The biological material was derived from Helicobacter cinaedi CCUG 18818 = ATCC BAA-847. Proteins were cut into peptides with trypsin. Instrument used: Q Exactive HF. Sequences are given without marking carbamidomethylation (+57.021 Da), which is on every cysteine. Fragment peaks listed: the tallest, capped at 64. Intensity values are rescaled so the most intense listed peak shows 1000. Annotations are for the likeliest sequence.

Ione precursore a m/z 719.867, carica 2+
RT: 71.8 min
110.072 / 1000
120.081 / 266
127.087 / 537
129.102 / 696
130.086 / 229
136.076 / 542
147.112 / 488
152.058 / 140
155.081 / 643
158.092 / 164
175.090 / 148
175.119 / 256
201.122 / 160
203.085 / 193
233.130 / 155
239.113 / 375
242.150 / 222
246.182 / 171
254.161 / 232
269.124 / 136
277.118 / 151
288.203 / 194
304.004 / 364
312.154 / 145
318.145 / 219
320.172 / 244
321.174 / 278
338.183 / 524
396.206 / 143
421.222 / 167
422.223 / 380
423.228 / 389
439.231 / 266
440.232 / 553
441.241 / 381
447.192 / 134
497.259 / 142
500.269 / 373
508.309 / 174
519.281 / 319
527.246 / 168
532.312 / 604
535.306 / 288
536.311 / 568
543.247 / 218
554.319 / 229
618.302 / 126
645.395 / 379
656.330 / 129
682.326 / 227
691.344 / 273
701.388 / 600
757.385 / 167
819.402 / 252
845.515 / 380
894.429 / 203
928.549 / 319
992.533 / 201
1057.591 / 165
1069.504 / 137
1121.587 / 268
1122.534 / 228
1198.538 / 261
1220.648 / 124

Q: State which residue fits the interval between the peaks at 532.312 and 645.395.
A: Spacing 113.083 -> leucine or isoleucine (L/I), residue mass 113.084.

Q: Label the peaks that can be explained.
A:
- y1, 147.112
- y2, 246.182
- y5, 532.312
- y6, 645.395
- y8, 845.515
- y9, 992.533
- y10, 1121.587
- y12 2+, 691.344
- b2, 155.081
- b3, 318.145
- b4, 447.192
- y1-H2O, 129.102
- y1-NH3, 130.086
- y9-CH4SO, 928.549
- y10-CH4SO, 1057.591
- y11-CH4SO, 1220.648
- a2, 127.087
- Imm-Y, 136.076

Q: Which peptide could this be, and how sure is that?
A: GPYEM[Oxidation]SLIGTQVK (confidence 99%)

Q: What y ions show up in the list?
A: y1, y2, y5, y6, y8, y9, y10 and y12.

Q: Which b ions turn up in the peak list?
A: b2, b3 and b4.

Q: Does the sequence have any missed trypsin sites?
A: No missed cleavages.